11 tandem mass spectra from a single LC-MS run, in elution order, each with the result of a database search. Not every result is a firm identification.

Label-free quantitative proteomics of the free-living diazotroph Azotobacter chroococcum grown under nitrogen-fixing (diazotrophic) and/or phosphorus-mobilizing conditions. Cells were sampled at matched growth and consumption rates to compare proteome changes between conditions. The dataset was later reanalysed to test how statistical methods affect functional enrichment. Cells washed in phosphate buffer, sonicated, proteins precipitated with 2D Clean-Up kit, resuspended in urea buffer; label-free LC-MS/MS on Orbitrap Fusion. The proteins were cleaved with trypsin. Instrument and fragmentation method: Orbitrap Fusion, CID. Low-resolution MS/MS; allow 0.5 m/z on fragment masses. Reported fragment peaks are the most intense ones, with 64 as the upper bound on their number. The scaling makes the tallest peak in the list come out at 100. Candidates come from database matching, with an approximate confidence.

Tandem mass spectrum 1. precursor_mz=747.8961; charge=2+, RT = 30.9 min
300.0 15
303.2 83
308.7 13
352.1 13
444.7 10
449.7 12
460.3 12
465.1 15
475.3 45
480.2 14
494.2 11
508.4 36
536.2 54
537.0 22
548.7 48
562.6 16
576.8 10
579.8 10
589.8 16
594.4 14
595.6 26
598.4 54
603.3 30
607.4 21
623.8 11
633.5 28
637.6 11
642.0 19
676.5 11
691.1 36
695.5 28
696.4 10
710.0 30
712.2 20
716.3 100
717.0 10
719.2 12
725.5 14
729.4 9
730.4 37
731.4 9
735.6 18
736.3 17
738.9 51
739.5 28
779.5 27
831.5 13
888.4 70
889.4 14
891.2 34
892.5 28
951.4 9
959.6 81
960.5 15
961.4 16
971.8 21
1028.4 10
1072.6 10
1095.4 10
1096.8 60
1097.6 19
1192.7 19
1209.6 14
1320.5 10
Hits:
  ALDVHAGDLKGN(deam)GAR, probability 99%
Fragment matches:
- 303.2: y3
- 475.3: y5
- 508.4: a5
- 536.2: b5
- 548.7: y11²⁺
- 598.4: y12²⁺
- 603.3: y6
- 607.4: b6
- 716.3: y7
- 738.9: p-H2O²⁺
- 779.5: b8
- 831.5: y8
- 888.4: y9
- 889.4: y9 13C
- 892.5: b9
- 959.6: y10
- 960.5: y10 13C
- 1096.8: y11
- 1097.6: y11 13C
- 1192.7: b12

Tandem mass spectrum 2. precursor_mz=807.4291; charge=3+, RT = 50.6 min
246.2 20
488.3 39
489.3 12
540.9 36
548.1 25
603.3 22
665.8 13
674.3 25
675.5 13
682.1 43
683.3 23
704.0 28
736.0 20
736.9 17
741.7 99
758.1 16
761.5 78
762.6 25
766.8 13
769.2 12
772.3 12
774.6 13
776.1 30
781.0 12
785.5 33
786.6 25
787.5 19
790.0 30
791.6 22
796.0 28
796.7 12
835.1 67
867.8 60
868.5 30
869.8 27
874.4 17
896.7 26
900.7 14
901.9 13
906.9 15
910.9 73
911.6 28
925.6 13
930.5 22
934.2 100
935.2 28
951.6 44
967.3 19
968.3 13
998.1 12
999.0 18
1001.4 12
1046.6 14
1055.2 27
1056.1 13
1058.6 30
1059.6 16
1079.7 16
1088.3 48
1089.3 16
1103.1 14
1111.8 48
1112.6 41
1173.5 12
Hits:
  VVLNKENTTIIDGAGAQADIEAR + a sodium ion in place of a proton (+21.982 Da) (site open), probability 90%
Fragment matches:
- 246.2: y2
- 488.3: y4
- 489.3: y4 13C
- 603.3: y5
- 674.3: y6
- 675.5: y6 13C
- 682.1: b12²⁺
- 704.0: y20³⁺
- 741.7: y21³⁺
- 774.6: b15²⁺ or y22³⁺
- 869.8: y17²⁺
- 874.4: b17²⁺
- 900.7: b18-H2O²⁺
- 930.5: y9
- 934.2: y18²⁺
- 967.3: b19²⁺
- 998.1: y19²⁺
- 1001.4: y10
- 1055.2: y20²⁺
- 1058.6: y11
- 1059.6: y11 13C
- 1088.3: b21²⁺
- 1111.8: y21²⁺

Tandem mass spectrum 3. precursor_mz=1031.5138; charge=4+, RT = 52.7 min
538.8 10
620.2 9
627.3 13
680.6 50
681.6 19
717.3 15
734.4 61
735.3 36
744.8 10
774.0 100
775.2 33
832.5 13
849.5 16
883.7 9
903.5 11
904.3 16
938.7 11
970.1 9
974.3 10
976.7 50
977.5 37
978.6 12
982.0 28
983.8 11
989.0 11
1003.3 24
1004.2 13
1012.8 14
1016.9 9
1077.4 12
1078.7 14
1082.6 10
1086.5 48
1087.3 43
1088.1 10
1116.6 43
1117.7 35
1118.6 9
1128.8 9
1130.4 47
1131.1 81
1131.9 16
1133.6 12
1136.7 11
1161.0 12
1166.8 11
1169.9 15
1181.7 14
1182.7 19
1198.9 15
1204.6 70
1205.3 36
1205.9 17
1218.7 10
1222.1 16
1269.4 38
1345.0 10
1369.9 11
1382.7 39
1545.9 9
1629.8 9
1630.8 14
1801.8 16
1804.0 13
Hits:
  ANAVRDVLVNEYGVEGN(deam)RVDSVGYGESRPVADNATESGR, probability 35%
  ANAVRDVLVN(deam)EYGVEGNRVDSVGYGESRPVADNATESGR, probability 30%
  ANAVRDVLVNEYGVEGNRVDSVGYGESRPVADN(deam)ATESGR, probability 15%
  AN(deam)AVRDVLVNEYGVEGNRVDSVGYGESRPVADNATESGR, probability 5%
The peaks do not settle the modification site.
Fragment matches under the best match:
- 620.2: y6
- 627.3: b6
- 680.6: y13²⁺
- 734.4: y7
- 735.3: y7 13C
- 744.8: y14²⁺
- 849.5: y8
- 883.7: y17²⁺
- 903.5: y9-NH3
- 938.7: b9
- 976.7: y19²⁺
- 1086.5: b20²⁺
- 1116.6: y11
- 1117.7: y11 13C
- 1130.4: b21²⁺
- 1133.6: y32³⁺
- 1181.7: b11
- 1204.6: y34³⁺
- 1269.4: b36³⁺
- 1382.7: b26²⁺
- 1545.9: y15
- 1629.8: b15
- 1801.8: b17

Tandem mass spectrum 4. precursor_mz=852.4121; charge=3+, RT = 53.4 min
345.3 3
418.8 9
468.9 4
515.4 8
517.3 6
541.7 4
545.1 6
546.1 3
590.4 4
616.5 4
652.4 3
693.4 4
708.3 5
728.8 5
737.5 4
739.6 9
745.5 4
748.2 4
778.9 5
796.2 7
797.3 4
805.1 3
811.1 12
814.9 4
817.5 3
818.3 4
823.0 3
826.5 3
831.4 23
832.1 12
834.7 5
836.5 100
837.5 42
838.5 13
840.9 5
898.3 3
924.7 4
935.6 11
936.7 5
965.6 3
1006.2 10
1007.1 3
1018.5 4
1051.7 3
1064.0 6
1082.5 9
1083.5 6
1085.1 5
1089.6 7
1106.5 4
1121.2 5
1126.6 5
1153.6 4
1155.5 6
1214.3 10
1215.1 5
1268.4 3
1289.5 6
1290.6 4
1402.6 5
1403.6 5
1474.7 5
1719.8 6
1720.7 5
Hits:
  KSVDDYQ(deam)EC(cam)YLAM(ox)VPSHAVVAR, probability 90%
Fragment matches:
- 345.3: y3
- 418.8: y8²⁺
- 515.4: y5
- 545.1: b5
- 652.4: y6
- 708.3: b6
- 737.5: b12²⁺
- 739.6: y7
- 811.1: b13²⁺
- 836.5: y8
- 837.5: y8 13C
- 924.7: y16²⁺
- 935.6: y9
- 936.7: y9 13C
- 1006.2: y17²⁺
- 1082.5: y10
- 1083.5: y10 13C
- 1121.2: y19²⁺
- 1126.6: b9
- 1153.6: y11
- 1155.5: b20²⁺
- 1214.3: y21²⁺
- 1289.5: b10
- 1290.6: b10 13C
- 1402.6: b11
- 1403.6: b11 13C
- 1719.8: b14
- 1720.7: b14 13C

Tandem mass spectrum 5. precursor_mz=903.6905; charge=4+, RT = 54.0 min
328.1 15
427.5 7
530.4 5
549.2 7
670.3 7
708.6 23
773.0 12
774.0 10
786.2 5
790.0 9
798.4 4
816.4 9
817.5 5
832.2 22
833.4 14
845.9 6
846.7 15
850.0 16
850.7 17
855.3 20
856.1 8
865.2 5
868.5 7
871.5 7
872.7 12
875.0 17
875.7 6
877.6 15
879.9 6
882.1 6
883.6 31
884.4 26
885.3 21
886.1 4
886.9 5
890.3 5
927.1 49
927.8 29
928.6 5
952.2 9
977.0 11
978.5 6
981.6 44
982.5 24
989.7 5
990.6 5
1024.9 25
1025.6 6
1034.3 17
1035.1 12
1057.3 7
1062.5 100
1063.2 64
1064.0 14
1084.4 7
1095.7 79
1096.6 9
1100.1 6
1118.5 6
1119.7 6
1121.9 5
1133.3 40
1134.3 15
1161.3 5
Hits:
  DVLVNEYGVEGNRVDSVGYGESRPVADN(deam)ATESGR, probability 90%
Fragment matches:
- 328.1: b3
- 549.2: y5
- 670.3: b6
- 773.0: b14²⁺
- 816.4: b7-NH3
- 817.5: b7-NH3 13C
- 832.2: y24³⁺ or y8-H2O
- 855.3: y16²⁺
- 875.0: y17-H2O²⁺ or y25³⁺
- 883.6: y17²⁺
- 890.3: b8
- 927.1: y27³⁺
- 952.2: b18²⁺
- 977.0: y19²⁺
- 981.6: y28³⁺
- 989.7: b9
- 1034.3: y20²⁺
- 1095.7: y31³⁺
- 1118.5: b10
- 1133.3: y32³⁺

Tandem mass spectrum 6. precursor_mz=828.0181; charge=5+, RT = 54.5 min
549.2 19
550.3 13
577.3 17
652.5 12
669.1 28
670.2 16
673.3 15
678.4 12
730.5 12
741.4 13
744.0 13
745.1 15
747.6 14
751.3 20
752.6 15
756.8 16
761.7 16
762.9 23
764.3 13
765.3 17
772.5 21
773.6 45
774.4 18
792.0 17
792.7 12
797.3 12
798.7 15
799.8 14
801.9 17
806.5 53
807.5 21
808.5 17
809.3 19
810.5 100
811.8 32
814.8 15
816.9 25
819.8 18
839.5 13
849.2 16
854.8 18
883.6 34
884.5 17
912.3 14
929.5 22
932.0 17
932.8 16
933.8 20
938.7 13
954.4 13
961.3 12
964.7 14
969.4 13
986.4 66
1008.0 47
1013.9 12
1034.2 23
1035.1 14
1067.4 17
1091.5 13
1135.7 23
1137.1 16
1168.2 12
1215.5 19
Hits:
  ANAVRDVLVNEYGVE(me)GNRVDSVGYGESRPVADNATESGR, probability 10%
  ANAVRDVLVNEYGVEGNR(me)VDSVGYGESRPVADNATESGR, probability 10%
  ANAVRDVLVNE(me)YGVEGNRVDSVGYGESRPVADNATESGR, probability 10%
The peaks do not settle the modification site.
Fragment matches under the best match:
- 549.2: y5
- 773.6: y15²⁺
- 810.5: b23³⁺
- 839.5: b8
- 849.2: y8
- 883.6: b25³⁺ or y17²⁺
- 1008.0: b28³⁺
- 1034.2: y20²⁺

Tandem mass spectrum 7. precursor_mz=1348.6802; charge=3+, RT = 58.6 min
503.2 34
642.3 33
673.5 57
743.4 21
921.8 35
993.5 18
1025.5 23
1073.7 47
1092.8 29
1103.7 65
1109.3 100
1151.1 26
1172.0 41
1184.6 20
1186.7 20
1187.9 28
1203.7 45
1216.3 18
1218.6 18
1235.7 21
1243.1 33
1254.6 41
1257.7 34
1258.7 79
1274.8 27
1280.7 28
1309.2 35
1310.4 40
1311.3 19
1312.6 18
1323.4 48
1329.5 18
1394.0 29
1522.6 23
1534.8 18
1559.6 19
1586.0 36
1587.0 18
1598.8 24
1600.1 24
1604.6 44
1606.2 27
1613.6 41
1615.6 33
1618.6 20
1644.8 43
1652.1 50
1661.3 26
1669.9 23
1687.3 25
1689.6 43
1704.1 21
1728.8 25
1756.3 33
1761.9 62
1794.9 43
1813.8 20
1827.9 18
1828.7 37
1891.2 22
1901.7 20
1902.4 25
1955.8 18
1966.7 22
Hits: no confident match

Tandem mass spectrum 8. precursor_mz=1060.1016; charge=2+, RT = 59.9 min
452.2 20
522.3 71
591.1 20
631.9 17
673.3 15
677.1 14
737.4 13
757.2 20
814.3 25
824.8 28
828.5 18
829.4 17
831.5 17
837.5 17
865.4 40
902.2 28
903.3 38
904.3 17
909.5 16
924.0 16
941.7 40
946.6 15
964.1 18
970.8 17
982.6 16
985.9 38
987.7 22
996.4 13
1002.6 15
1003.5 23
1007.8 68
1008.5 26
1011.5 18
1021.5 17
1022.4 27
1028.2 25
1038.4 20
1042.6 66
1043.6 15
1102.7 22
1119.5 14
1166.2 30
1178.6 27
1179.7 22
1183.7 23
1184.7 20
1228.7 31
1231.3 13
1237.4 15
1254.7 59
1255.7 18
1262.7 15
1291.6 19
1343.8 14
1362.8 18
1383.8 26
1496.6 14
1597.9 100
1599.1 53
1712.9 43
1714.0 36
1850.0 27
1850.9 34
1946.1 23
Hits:
  LRHDTLQ(deam)ALELAQGVAQVR, probability 98%
Fragment matches:
- 522.3: b4
- 828.5: y8
- 837.5: a7
- 865.4: b7
- 941.7: y9
- 1003.5: y18²⁺
- 1178.6: b10
- 1179.7: b10 13C
- 1183.7: y11
- 1184.7: y11 13C
- 1254.7: y12
- 1255.7: y12 13C
- 1291.6: b11
- 1362.8: b12
- 1383.8: y13
- 1597.9: y15
- 1599.1: y15 13C
- 1712.9: y16
- 1714.0: y16 13C
- 1850.0: y17
- 1850.9: y17 13C

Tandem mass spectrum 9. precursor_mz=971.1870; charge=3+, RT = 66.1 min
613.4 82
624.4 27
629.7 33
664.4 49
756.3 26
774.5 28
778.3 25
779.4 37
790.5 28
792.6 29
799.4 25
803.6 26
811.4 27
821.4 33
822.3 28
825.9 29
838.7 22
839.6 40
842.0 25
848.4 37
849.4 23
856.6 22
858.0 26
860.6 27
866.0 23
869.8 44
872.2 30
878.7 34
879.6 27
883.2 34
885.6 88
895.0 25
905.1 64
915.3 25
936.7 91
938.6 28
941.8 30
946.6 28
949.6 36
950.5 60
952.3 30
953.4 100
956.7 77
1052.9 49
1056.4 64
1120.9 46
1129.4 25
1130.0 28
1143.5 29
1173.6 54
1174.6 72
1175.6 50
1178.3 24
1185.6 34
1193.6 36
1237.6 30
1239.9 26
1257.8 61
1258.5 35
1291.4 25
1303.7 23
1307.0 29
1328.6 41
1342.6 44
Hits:
  VQAVQQFGGNIKPEQLPANLFQ(deam)EQAR, probability 30%
  VQAVQQFGGNIKPEQLPANLFQEQ(deam)AR, probability 30%
  VQAVQQFGGNIKPEQLPAN(deam)LFQEQAR, probability 25%
  VQAVQQFGGNIKPEQ(deam)LPANLFQEQAR, probability 5%
The peaks do not settle the modification site.
Fragment matches under the best match:
- 779.4: y6
- 821.4: y14²⁺
- 860.6: b16-H2O²⁺
- 869.8: b16²⁺
- 885.6: y15²⁺
- 915.3: b9
- 953.4: b18²⁺
- 1056.4: y19²⁺
- 1130.0: y20²⁺
- 1174.6: y10
- 1175.6: y10 13C
- 1193.6: y21²⁺
- 1257.8: y22²⁺
- 1342.6: y24²⁺

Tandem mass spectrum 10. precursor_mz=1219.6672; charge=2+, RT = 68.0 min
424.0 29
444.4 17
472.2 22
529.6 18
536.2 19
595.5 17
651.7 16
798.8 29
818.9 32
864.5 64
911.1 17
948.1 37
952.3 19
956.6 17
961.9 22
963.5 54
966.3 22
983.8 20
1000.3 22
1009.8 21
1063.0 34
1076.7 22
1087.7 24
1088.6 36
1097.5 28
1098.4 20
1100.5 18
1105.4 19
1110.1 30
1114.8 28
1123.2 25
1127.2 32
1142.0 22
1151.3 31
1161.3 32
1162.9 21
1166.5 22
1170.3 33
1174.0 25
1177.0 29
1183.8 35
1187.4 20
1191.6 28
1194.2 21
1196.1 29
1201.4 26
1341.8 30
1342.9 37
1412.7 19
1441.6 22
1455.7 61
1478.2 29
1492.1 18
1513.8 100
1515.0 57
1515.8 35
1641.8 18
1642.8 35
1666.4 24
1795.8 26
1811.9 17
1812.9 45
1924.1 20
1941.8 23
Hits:
  ALQ(deam)AIEGLKGDNEDQNVGIALLR, probability 45%
  ALQAIEGLKGDN(deam)EDQNVGIALLR, probability 15%
The peaks do not settle the modification site.
Fragment matches under the best match:
- 472.2: y4
- 983.8: y9
- 1063.0: y20²⁺
- 1097.5: b11
- 1098.4: b11 13C
- 1341.8: y12
- 1455.7: b14
- 1513.8: y14
- 1641.8: y15
- 1811.9: y17

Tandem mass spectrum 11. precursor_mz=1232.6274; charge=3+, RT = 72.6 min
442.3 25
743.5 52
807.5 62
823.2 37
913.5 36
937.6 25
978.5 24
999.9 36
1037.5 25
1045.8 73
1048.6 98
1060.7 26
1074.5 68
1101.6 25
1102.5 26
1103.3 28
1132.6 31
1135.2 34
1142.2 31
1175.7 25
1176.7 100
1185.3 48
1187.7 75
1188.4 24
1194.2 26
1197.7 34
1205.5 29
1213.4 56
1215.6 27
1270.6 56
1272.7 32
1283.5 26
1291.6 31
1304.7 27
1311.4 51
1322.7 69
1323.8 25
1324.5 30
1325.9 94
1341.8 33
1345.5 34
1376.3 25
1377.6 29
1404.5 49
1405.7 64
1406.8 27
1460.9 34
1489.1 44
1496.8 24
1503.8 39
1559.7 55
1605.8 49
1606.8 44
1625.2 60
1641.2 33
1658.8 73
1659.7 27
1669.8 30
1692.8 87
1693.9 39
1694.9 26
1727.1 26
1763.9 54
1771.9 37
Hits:
  GQYVAGSILGKPVPGYLEEDN(deam)ANPSSDTETFVALR, probability 35%
  GQYVAGSILGKPVPGYLEEDNAN(deam)PSSDTETFVALR, probability 20%
The peaks do not settle the modification site.
Fragment matches under the best match:
- 1037.5: b20²⁺
- 1074.5: b11
- 1187.7: b23²⁺
- 1213.4: y22²⁺
- 1270.6: b13
- 1304.7: y12-H2O
- 1311.4: y24²⁺
- 1322.7: y12
- 1323.8: y12 13C
- 1404.5: y26²⁺
- 1460.9: y27²⁺
- 1625.2: y31²⁺
- 1669.8: b32²⁺